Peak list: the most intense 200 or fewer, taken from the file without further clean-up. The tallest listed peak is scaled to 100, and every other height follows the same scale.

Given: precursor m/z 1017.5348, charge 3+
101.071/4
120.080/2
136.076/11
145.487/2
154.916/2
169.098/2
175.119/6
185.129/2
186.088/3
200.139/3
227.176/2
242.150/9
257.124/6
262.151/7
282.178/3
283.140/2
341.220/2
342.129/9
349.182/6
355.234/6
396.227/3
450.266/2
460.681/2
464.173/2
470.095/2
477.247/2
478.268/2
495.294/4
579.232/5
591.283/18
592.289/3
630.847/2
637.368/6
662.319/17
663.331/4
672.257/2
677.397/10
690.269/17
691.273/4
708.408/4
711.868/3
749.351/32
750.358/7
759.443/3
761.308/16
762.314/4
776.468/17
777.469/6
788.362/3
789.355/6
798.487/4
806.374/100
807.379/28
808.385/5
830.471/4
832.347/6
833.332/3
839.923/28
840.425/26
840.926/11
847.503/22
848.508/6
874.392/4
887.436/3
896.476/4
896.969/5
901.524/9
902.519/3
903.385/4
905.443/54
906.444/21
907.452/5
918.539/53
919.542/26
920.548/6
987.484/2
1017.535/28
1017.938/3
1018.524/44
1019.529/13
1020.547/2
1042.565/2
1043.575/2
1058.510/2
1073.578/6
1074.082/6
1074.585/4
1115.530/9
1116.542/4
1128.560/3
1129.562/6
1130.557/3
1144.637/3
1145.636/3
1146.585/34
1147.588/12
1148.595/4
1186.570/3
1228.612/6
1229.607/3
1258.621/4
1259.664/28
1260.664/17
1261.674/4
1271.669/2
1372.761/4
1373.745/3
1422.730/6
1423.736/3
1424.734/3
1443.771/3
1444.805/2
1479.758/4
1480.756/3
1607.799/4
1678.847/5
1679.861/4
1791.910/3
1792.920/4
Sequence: APLPANLVAAPEDYGQALLQLVGSANQSSR
Confidence in the match: very strong, 99%
Alternatives: none in contention
Modifications: none | Chemical formula: C133H216N38O44 | Theoretical neutral mass: 3049.5833 Da | Mass error: -0.2 ppm | Cleavages seen: 24 of 29 | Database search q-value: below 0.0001 | Observed mass: 3049.583 Da | Order not fixed by the main ion series: A1-P2, P4-A5, N6-L7, P11-E12, Q20-L21
Fragment matches:
| m/z | ion |
|---|---|
| 175.119 | y1 |
| 262.151 | y2 |
| 349.182 | y3 |
| 477.247 | y4 |
| 591.283 | y5 |
| 662.319 | y6 |
| 749.351 | y7 |
| 806.374 | y8 |
| 905.443 | y9 |
| 1146.585 | y11 |
| 1372.761 | y13 |
| 1443.771 | y14 |
| 896.476 | y17^2 |
| 169.098 | b2 |
| 282.178 | b3 |
| 450.266 | b5 |
| 677.397 | b7 |
| 776.468 | b8 |
| 847.503 | b9 |
| 918.539 | b10 |
| 1144.637 | b12 |
| 1259.664 | b13 |
| 1422.730 | b14 |
| 1479.758 | b15 |
| 1607.799 | b16 |
| 1678.847 | b17 |
| 1791.910 | b18 |
| 788.362 | y8-H2O |
| 789.355 | y8-NH3 |
| 887.436 | y9-H2O |
| 1128.560 | y11-H2O |
| 1129.562 | y11-NH3 |
| 1058.510 | y20-NH3^2 |
| 759.443 | b8-NH3 |
| 830.471 | b9-NH3 |
| 901.524 | b10-NH3 |
| 1017.535 | precursor^3 |
| 185.129 | int AL |
| 186.088 | int AN |
| 227.176 | int LL |
| 242.150 | int LQ |
| 257.124 | int GQA |
| 283.140 | int PAN |
| 341.220 | int QLV |
| 342.129 | int PED |
| 355.234 | int LLQ |
| 396.227 | int LPAN |
| 495.294 | int PANLV |
| 690.269 | int PEDYGQ |
| 101.071 | immonium Q |
| 136.076 | immonium Y |
| 592.289 | y5 isotope |
| 691.273 | int PEDYGQ isotope |
| 750.358 | y7 isotope |
| 777.469 | b8 isotope |
| 807.379 | y8 isotope |
| 808.385 | y8 2nd isotope |
| 848.508 | b9 isotope |
| 906.444 | y9 isotope |
| 907.452 | y9 2nd isotope |
| 919.542 | b10 isotope |
| 920.548 | b10 2nd isotope |
| 1130.557 | y11-NH3 isotope |
| 1145.636 | b12 isotope |
| 1147.588 | y11 isotope |
| 1148.595 | y11 2nd isotope |
| 1260.664 | b13 isotope |
| 1261.674 | b13 2nd isotope |
| 1423.736 | b14 isotope |
| 1424.734 | b14 2nd isotope |
| 1480.756 | b15 isotope |
| 1679.861 | b17 isotope |
| 1792.920 | b18 isotope |

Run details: Cleavage enzyme: trypsin. Spectra were recorded on Orbitrap Exploris 480 using HCD fragmentation.